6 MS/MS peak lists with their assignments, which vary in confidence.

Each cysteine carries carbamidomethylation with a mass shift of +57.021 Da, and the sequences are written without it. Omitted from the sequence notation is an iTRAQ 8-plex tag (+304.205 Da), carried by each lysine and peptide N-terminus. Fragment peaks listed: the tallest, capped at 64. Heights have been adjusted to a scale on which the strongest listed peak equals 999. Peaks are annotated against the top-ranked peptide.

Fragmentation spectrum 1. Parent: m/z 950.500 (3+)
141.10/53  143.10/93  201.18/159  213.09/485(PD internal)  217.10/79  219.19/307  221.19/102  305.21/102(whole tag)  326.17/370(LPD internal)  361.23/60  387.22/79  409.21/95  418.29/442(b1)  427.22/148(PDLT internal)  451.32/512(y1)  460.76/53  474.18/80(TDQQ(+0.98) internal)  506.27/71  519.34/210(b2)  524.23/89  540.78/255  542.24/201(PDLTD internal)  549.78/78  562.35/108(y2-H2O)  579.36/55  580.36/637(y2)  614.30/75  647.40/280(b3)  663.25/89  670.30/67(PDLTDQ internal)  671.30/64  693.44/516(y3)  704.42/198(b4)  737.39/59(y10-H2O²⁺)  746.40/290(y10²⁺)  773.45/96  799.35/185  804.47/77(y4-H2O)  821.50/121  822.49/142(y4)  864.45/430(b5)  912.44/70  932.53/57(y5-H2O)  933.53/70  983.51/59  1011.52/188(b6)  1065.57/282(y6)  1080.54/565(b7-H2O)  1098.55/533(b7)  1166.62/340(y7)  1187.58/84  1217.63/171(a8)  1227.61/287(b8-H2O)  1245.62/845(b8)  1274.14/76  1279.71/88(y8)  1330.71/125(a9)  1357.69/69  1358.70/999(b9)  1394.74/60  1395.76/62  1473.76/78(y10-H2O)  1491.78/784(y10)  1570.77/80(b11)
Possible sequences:
1. LTQGCFSFLPDLTDQQ(+0.98)IEK 0.50
2. LTQGCFSFLPDLTDQ(+0.98)QIEK 0.45
Measured neutral mass: 2848.478 Da

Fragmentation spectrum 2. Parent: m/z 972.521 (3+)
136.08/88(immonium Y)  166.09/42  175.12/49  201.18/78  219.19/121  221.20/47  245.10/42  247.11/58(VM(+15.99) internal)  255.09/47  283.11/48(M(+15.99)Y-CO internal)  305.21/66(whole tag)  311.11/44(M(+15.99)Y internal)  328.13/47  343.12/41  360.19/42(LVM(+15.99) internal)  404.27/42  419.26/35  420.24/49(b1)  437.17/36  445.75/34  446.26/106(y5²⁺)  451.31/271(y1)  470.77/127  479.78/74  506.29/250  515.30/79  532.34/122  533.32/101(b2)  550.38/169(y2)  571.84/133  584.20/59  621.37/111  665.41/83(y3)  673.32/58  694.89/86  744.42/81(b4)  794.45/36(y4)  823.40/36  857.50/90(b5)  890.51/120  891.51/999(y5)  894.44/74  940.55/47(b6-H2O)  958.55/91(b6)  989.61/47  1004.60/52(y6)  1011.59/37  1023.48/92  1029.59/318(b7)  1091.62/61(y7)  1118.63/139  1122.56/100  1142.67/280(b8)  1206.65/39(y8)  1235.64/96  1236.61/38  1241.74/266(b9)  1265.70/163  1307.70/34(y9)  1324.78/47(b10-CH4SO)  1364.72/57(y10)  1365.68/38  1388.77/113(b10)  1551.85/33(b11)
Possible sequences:
1. N(+0.98)LPNLTALVM(+15.99)YGTDSIPEDVK 0.65
2. NLPN(+0.98)LTALVM(+15.99)YGTDSIPEDVK 0.30
Measured neutral mass: 2914.541 Da

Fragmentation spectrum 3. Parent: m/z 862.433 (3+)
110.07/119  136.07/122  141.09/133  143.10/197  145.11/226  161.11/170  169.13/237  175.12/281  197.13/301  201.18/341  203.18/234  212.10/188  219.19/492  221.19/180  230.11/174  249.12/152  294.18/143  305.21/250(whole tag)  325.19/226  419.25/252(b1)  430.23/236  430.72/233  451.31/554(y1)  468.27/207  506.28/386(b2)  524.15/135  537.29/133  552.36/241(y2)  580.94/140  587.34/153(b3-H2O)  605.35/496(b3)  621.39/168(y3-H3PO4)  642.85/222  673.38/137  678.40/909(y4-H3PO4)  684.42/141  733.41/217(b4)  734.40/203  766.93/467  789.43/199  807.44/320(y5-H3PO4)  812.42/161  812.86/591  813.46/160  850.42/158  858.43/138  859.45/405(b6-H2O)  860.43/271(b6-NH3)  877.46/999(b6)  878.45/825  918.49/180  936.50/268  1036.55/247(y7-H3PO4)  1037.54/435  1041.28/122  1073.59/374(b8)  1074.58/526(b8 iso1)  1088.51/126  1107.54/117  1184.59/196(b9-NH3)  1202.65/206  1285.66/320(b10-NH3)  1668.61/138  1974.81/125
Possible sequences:
1. NSVQGSPVQTFTQEGS(+79.97)TK picked at isotope +2 0.95
Elemental formula: C93[13C]14H176N29[15N]2O40P
Intensity explained: 42%
Measured neutral mass: 2584.277 Da (M+2 peak)

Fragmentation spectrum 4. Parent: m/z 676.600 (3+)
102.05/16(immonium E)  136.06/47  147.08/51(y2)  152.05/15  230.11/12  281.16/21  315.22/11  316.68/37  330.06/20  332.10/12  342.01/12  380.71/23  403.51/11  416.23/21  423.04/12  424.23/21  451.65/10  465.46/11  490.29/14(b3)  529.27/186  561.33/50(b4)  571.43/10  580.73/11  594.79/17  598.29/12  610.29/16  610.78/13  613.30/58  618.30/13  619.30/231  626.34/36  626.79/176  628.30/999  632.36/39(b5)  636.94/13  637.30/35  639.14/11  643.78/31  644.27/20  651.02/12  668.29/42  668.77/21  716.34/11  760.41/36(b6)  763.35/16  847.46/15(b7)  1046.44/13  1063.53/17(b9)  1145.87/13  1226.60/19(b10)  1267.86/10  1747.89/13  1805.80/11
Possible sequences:
1. GGAAAQSSEYDS(+79.97)DEEAG 0.80
2. GGAAAQSSEY(+79.97)DSDEEAG 0.10
Measured neutral mass: 2026.778 Da

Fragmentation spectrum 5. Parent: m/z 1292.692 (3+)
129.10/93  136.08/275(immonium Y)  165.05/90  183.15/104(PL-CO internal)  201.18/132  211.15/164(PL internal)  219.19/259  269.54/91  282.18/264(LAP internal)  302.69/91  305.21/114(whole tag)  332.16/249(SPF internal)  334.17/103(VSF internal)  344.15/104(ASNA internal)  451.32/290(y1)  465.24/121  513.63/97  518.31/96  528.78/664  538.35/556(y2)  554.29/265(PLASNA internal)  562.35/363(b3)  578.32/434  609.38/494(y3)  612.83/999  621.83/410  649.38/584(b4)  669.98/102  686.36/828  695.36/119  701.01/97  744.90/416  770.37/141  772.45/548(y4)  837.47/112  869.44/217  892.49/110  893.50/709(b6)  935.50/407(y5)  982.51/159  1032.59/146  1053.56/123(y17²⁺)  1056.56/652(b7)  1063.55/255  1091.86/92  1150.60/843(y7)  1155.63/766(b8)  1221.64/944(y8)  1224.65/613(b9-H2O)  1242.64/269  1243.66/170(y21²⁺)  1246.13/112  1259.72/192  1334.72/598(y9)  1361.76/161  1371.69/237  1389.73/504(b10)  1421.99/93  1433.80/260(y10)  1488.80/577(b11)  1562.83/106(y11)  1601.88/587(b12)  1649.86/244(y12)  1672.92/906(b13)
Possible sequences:
1. SGISPFYVSFVLAPLASNASEVIASQYYASK picked at isotope +1 0.80
2. SGISPFYVSFVLAPLASN(+0.98)ASEVIASQYYASK 0.15
Measured neutral mass: 3875.054 Da (M+1 peak)

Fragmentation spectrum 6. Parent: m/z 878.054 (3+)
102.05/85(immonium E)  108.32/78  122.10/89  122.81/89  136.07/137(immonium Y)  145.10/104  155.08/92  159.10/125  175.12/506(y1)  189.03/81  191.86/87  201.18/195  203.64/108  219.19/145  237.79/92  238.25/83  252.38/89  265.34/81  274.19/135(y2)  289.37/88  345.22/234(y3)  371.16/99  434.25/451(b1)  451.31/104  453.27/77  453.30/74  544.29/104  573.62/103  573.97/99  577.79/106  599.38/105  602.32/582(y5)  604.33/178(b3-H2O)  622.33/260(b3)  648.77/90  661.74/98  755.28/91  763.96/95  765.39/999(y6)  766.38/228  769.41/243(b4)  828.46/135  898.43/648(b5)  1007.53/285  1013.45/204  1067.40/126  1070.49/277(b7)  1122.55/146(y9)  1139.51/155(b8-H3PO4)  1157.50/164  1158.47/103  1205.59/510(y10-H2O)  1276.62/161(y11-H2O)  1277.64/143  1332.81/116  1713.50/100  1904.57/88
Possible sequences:
1. ETSFEN(+0.98)GS(+79.97)TATDELYQEAVR 0.90
Elemental formula: C101[13C]7H167N27[15N]O46P
Intensity explained: 56%
Measured neutral mass: 2631.140 Da

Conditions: The sample material stems from Phaeodactylum tricornutum. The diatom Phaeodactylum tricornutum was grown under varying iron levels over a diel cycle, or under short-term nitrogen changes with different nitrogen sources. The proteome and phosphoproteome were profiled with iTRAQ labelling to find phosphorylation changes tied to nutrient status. Proteolytic enzyme: trypsin. The data come from LTQ Orbitrap Velos.